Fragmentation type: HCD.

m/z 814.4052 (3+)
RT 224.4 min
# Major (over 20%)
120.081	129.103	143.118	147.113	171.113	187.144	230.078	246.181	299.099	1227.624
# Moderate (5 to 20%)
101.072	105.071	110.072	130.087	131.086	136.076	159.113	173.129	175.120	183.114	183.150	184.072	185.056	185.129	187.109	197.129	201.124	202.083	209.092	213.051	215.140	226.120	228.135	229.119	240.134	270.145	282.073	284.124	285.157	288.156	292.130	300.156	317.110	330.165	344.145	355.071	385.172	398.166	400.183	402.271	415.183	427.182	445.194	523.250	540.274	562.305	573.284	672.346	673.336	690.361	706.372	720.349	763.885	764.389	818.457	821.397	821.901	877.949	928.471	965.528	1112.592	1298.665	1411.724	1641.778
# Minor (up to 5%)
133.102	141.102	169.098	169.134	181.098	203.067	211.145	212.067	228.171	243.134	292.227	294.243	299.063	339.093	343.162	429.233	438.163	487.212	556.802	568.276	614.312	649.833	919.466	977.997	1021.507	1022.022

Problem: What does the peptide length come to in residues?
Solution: The peptide is 22 residues long.

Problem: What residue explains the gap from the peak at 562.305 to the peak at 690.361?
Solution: The gap comes to 128.056. The residue that fits is glutamine (Q), residue mass 128.059.

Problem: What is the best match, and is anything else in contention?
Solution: GLNDSVTLDDLADFFKQC(cam)GVVK
Certainty: 0.99
Other contenders: none

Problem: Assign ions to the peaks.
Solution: immonium Q = 101.072, immonium F = 120.081, y1-H2O = 129.103, y1-NH3 = 130.087, a2 = 143.118, y1 = 147.113, int. SV-CO = 159.113, int. SV-H2O = 169.098, b2 = 171.113, y3++ = 173.129, int. VT-H2O = 183.114, int. DS-H2O = 185.056, int. LA = 185.129, int. SV = 187.109, int. TL-CO = 187.144, int. TL-H2O = 197.129, int. VT = 201.124, int. ND-CO = 202.083, int. DS = 203.067, int. TL = 215.140, int. LN = 228.135, y2-H2O = 228.171, int. LD = 229.119, int. ND = 230.078, y2 = 246.181, int. SVT-H2O = 270.145, b3 = 285.157, int. SVT = 288.156, int. NDS-H2O = 299.099, int. DLA = 300.156, int. NDS = 317.110, int. TLD = 330.165, int. LND = 343.162, int. LDD = 344.145, b4 = 400.183, y4 = 402.271, int. DDLA = 415.183, int. VTLD = 429.233, int. TLDD = 445.194, b5 = 487.212, y9++ = 556.802, y5 = 562.305, b6-H2O = 568.276, y10++ = 614.312, y11++ = 649.833, y6-NH3 = 673.336, y6 = 690.361, y12++ = 706.372, y13++ = 763.885, y13++ M+1 = 764.389, y7 = 818.457, y14++ = 821.397, y14++ M+1 = 821.901, y15++ = 877.949, y16-H2O++ = 919.466, y16++ = 928.471, y8 = 965.528, y17++ = 977.997, y18++ = 1021.507, y9 = 1112.592, y10 = 1227.624, y11 = 1298.665, y12 = 1411.724, y14 = 1641.778